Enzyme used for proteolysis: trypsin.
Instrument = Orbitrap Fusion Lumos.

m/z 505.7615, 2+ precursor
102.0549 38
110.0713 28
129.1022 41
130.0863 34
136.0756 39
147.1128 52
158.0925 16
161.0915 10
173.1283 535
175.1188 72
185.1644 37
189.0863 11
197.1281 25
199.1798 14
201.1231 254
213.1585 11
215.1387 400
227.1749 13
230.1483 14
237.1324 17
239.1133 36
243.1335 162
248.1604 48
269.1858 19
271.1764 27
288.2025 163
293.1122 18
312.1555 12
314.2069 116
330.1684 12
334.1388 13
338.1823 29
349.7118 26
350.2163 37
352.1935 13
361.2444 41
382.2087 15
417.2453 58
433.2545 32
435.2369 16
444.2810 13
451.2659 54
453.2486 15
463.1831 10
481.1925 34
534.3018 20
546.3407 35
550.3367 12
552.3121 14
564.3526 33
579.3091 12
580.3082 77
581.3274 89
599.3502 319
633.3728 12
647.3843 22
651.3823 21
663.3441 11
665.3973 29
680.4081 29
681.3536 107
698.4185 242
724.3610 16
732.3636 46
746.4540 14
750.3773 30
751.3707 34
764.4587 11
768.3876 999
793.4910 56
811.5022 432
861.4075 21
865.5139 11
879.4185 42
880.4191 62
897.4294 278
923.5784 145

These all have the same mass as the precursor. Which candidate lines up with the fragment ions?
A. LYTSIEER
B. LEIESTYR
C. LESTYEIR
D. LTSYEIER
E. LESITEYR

It's C: LESTYEIR. Matching b and y ions: 2 for A, 5 for B, 9 for C, 4 for D and 7 for E.

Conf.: 99%
Ion assignments: 175.1188 = y1; 288.2025 = y2; 417.2453 = y3; 580.3082 = y4; 681.3536 = y5; 768.3876 = y6; 897.4294 = y7; 243.1335 = b2; 330.1684 = b3; 158.0925 = y1-NH3; 271.1764 = y2-NH3; 663.3441 = y5-H2O; 750.3773 = y6-H2O; 879.4185 = y7-H2O; 312.1555 = b3-H2O; 215.1387 = a2; 161.0915 = internal ST-CO; 189.0863 = internal ST; 293.1122 = internal YE; 481.1925 = internal ESTY; 102.0549 = immonium E; 136.0756 = immonium Y